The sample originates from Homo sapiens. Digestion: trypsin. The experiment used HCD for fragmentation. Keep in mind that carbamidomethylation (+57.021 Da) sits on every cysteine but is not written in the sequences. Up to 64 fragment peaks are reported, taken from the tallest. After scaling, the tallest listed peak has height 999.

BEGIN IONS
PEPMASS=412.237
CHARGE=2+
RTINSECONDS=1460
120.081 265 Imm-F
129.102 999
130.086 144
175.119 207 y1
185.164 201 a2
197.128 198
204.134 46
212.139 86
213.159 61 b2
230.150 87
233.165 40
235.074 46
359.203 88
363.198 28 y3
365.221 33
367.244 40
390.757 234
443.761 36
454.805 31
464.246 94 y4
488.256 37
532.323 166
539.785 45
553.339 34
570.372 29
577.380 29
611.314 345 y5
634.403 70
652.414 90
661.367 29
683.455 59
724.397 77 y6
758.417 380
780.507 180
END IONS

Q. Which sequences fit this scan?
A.
- VLFTSTR (99%)

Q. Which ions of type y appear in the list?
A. y1, y3, y4, y5 and y6.

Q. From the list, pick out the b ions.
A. b2.